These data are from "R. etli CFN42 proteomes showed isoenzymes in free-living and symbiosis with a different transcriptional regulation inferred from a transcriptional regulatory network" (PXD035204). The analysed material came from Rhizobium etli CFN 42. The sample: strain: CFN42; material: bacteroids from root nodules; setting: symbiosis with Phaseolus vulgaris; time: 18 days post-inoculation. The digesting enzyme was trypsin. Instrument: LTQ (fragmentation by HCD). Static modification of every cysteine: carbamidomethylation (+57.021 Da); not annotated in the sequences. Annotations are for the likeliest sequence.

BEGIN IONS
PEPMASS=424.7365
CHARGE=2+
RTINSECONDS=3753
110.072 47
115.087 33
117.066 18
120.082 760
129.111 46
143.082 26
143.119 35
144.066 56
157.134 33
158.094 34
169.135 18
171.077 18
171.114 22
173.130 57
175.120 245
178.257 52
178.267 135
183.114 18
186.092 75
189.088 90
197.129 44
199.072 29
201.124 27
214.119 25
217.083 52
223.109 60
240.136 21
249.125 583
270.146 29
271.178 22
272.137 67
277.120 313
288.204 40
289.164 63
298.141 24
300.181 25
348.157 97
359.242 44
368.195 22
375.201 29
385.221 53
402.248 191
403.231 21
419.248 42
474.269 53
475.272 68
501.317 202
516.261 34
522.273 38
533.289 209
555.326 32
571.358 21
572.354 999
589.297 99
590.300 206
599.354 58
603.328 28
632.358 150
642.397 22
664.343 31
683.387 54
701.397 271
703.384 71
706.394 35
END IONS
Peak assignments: 572.354 -> y5 | 120.082 -> immonium F | 249.125 -> a2 | 277.120 -> b2 | 701.397 -> y6 | 175.120 -> y1 | 501.317 -> y4 | 402.248 -> y3 | 348.157 -> b3 | 272.137 -> y2-17 | 289.164 -> y2 | 683.387 -> y6-18 | 385.221 -> y3-17 | 143.119 -> AV-28 internal | 158.094 -> y1-17 | 555.326 -> y5-17 | 171.114 -> AV internal
ID: FEAVLNR - almost certain
Mods: none
Molecular formula: C38H61N11O11
Calculated mass: 847.4552 Da
Precursor mass error: +3.8 ppm
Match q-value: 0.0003
Protein's organism: Rhizobium etli
Observed mass: 847.458 Da
Order not shown by the fragments: none